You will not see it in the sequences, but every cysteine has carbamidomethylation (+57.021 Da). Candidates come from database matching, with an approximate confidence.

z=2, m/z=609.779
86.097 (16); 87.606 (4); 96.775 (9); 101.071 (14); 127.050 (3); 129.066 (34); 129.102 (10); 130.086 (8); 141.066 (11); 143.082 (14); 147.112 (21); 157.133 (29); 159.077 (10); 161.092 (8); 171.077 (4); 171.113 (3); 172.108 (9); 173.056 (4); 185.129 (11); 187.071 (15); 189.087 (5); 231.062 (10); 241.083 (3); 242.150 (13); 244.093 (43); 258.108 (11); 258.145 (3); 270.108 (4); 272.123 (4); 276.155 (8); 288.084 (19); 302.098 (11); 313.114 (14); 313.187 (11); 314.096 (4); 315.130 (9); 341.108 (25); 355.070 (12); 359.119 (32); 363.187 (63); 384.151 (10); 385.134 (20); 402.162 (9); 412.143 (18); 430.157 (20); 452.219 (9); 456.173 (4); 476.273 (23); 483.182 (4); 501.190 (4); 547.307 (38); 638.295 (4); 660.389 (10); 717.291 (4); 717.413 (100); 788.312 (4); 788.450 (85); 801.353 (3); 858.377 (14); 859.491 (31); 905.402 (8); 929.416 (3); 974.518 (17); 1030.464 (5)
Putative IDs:
- TSTAGYWSSMK (90%)
Elemental formula: C53H79N13O18S | Calculated mass: 1217.5387 Da | Share of listed intensity explained: 10% | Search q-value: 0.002 | Protein match: Probable peptidoglycan endopeptidase LytE (lytE, P54421) | Taxon: Bacillus subtilis | Precursor neutral mass: 1217.543 Da | Residues whose order the peaks leave open: T1-S2, S8-M10
Fragment annotation: {"y1-H2O": 129.102, "y1-NH3": 130.086, "y1": 147.112, "a2": 161.092, "b2-H2O": 171.077, "b2": 189.087, "b3-H2O": 272.123, "y4": 452.219, "y5": 638.295, "y6": 801.353, "y7": 858.377, "y8": 929.416, "y9": 1030.464}
Probably co-isolated: AGDDAAGLAISEK, charge 2, m/z 609.30; its peaks: b2 129.066, b3 244.093, y2 276.155, b4 359.119, y3 363.187, b5 430.157, y4 476.273, b6 501.190, y5 547.307, y6 660.389, y7 717.413, y8 788.450, y9 859.491, y10 974.518

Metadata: Species in the dataset: Escherichia coli and Bacillus subtilis subsp. subtilis 6051-HGW. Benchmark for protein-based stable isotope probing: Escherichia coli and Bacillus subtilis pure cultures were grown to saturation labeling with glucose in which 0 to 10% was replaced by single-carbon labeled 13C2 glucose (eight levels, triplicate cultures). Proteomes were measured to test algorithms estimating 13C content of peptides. Recorded for this sample: strain: ATCC 6051; material: cells; medium: Bacillus minimal medium with glucose; treatment: glucose-2-13C labeling; dose: 0% 13C2 glucose (natural abundance). Proteins were cut into peptides with trypsin. The instrument in this experiment was Q Exactive Plus; ions were fragmented by HCD.